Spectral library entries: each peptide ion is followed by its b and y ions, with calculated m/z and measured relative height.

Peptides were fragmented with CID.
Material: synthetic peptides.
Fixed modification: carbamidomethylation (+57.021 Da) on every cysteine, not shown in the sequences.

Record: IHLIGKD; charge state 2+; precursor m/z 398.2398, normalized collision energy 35
682.388 (0.050) = y_6
662.435 (0.050) = b_6
545.329 (1.000) = y_5
534.340 (0.110) = b_5
477.318 (0.110) = b_4
432.245 (0.250) = y_4
364.234 (0.400) = b_3
341.698 (0.580) = y_6++
331.721 (0.130) = b_6++
319.161 (0.120) = y_3
262.140 (0.030) = y_2
251.150 (0.750) = b_2
134.045 (0.030) = y_1

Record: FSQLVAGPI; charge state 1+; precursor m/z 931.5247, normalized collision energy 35
800.430 (0.310) = b_8
703.377 (1.000) = b_7
697.424 (0.060) = y_7
646.356 (0.500) = b_6
575.319 (0.430) = b_5
569.366 (0.050) = y_6
476.250 (0.090) = b_4
456.282 (0.060) = y_5
363.166 (0.050) = b_3
357.213 (0.020) = y_4

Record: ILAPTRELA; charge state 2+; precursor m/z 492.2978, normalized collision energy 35
894.541 (0.030) = b_8
870.504 (0.020) = y_8
781.457 (0.060) = b_7
757.420 (0.990) = y_7
686.383 (0.930) = y_6
652.414 (0.030) = b_6
447.774 (1.000) = b_8++
435.756 (0.100) = y_8++
391.232 (0.080) = b_7++
379.214 (0.580) = y_7++
343.695 (0.140) = y_6++
332.182 (0.040) = y_3
298.213 (0.420) = b_3
227.175 (0.650) = b_2

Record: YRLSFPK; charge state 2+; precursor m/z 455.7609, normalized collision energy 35
764.409 (0.010) = b_6
667.356 (1.000) = b_5
591.350 (0.060) = y_5
520.288 (0.070) = b_4
478.266 (0.010) = y_4
433.256 (0.010) = b_3
391.234 (0.040) = y_3
382.708 (0.050) = b_6++
374.229 (0.020) = y_6++
320.172 (0.070) = b_2
244.166 (0.260) = y_2
147.113 (0.020) = y_1

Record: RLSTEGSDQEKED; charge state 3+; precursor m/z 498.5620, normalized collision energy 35
846.395 (0.020) = b_8
763.310 (0.030) = y_6
731.368 (0.040) = b_7
680.821 (1.000) = b_12++
648.284 (0.070) = y_5
644.336 (0.040) = b_6
616.299 (0.220) = b_11++
587.315 (0.070) = b_5
552.252 (0.160) = b_10++
520.225 (0.110) = y_4
487.731 (0.130) = b_9++
458.272 (0.020) = b_4
454.186 (0.150) = y_8++
425.675 (0.040) = y_7++
423.701 (0.130) = b_8++
391.182 (0.070) = y_3
382.159 (0.050) = y_6++
366.188 (0.070) = b_7++
357.224 (0.030) = b_3
324.645 (0.040) = y_5++
322.672 (0.010) = b_6++
294.161 (0.010) = b_5++
263.087 (0.030) = y_2

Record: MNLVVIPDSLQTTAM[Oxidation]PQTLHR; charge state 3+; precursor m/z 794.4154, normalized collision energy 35
1125.599 (0.020) = y_20++
1068.578 (0.170) = y_19++
1012.036 (0.380) = y_18++
962.501 (1.000) = y_17++
912.967 (0.470) = y_16++
856.425 (0.600) = y_15++
767.448 (0.020) = b_7
751.421 (0.030) = y_6
750.385 (0.020) = y_13++
670.396 (0.080) = b_6
654.368 (0.030) = y_5
557.312 (0.060) = b_5
458.243 (0.090) = b_4
359.175 (0.110) = b_3
327.688 (0.020) = y_5++
246.091 (0.040) = b_2

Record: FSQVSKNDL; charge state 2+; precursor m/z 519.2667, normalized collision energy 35
906.432 (0.170) = b_8
890.458 (0.100) = y_8
803.426 (0.200) = y_7
791.405 (0.100) = b_7
677.362 (0.080) = b_6
675.367 (0.640) = y_6
576.299 (1.000) = y_5
549.267 (0.070) = b_5
489.267 (0.200) = y_4
462.235 (0.440) = b_4
453.719 (0.990) = b_8++
445.733 (0.100) = y_8++
402.217 (0.240) = y_7++
396.206 (0.030) = b_7++
363.166 (0.240) = b_3
361.172 (0.060) = y_3
338.187 (0.020) = y_6++
247.129 (0.090) = y_2
235.108 (0.150) = b_2